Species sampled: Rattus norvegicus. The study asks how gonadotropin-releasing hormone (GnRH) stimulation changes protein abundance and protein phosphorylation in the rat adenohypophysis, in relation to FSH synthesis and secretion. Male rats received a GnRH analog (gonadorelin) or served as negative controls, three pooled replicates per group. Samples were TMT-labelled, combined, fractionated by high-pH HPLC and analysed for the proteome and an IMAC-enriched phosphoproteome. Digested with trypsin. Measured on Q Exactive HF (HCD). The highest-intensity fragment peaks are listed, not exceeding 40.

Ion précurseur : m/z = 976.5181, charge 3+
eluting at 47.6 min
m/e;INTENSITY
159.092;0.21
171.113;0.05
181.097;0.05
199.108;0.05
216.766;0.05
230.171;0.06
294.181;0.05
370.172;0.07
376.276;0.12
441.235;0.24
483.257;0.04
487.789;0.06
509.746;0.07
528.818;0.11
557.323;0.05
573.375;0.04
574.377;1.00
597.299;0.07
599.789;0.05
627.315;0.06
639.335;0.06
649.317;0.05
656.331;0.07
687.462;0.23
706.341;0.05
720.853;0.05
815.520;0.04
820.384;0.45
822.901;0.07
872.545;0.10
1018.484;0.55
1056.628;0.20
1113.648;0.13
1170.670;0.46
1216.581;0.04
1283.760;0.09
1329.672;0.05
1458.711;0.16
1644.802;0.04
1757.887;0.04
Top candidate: [TMT6plex]-C[Carbamidomethyl]SATGNPTPTLEWIGGPSGQLPTK[TMT6plex] [confident, 99%]
Calculated monoisotopic mass: 2926.5264 Da; Error: +2.1 ppm; Intensity explained: 89%; Bonds covered: 16 of 23; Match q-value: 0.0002; Precursor neutral mass: 2926.532 Da; Order not fixed by the main ion series: C1-T4, P7-T8, P9-T10, P17-S18, P22-T23
Peak labels: 159.092 W immonium | 171.113 internal-IG | 181.097 internal-PT-H2O | 199.108 internal-PT | 230.171 cleaved tag | 370.172 internal-TGNP | 376.276 y1 | 441.235 internal-PTLE | 483.257 internal-PSGQL | 528.818 y8++ | 557.323 y9++ | 574.377 y3 | 627.315 internal-PTLEW | 639.335 internal-PTPTLE | 649.317 b4 | 687.462 y4 | 706.341 b5 | 815.520 y5 | 820.384 b6 | 872.545 y6 | 1018.484 b8 | 1056.628 y8 | 1113.648 y9 | 1170.670 y10 | 1216.581 b10 | 1283.760 y11 | 1329.672 b11 | 1458.711 b12 | 1644.802 b13 | 1757.887 b14